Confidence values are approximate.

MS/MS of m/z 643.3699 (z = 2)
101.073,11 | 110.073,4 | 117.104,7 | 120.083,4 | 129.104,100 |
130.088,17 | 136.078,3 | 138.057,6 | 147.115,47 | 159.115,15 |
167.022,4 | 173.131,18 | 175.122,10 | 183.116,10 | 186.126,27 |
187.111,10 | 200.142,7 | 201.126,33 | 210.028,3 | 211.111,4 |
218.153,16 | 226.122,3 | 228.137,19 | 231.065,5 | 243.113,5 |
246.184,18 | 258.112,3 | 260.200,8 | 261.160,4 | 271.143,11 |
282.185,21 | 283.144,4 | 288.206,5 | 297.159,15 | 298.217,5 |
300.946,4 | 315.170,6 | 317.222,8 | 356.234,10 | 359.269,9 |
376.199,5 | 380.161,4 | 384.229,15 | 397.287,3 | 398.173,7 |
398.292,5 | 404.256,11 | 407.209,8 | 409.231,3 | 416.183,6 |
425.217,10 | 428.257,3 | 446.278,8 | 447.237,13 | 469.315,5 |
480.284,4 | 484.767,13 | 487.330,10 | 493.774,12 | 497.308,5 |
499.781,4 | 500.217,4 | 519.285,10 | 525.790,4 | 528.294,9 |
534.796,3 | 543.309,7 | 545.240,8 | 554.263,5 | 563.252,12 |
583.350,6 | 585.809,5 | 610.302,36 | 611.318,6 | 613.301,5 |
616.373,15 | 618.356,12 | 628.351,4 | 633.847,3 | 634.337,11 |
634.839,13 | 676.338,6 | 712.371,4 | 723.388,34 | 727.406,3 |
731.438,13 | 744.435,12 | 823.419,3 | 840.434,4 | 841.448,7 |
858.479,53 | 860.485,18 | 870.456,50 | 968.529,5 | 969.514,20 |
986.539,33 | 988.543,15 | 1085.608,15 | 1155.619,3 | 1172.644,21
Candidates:
1) ISVQNQEQLVK: 99%
Modifications: none
Formula: C55H96N16O19
Mass error: +16.7 ppm
Share of listed intensity explained: 47%
Bonds covered: 10 of 10
Observed mass: 1284.725 Da
Order taken from the database: none
Annotation: 129.10 (y1-H2O) | 858.48 (y7) | 147.12 (y1) | 986.54 (y8) | 201.13 (b2) | 282.19 (b3-H2O) | 1172.64 (y10) | 969.51 (y8-NH3) | 246.18 (y2) | 173.13 (a2) | 130.09 (y1-NH3) | 1085.61 (y9) | 297.16 (internal-SVQ-H2O) | 616.37 (y5) | 484.77 (y8-H2O++) | 744.44 (y6) | 493.77 (y8++) | 101.07 (imm(Q)) | 487.33 (y4) | 183.12 (b2-H2O) | 359.27 (y3) | 543.31 (y9++) | 841.45 (y7-NH3) | 315.17 (internal-SVQ) | 968.53 (y8-H2O) | 500.22 (internal-QNQE) | 727.41 (y6-NH3) | 1155.62 (y10-NH3) | 428.26 (b4) | 534.80 (y9-NH3++)

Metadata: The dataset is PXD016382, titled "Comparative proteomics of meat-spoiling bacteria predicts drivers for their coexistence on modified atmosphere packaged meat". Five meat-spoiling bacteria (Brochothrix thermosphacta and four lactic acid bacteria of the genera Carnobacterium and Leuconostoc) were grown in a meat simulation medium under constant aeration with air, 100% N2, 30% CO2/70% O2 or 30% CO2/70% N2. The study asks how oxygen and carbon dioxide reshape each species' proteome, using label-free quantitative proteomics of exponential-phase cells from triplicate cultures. Sample conditions: material: bacterial cells; medium: meat simulation medium; time: exponential growth phase. Enzyme used for proteolysis: trypsin. The peptide ions were fragmented by HCD; the mass spectrometer was Q Exactive HF-X.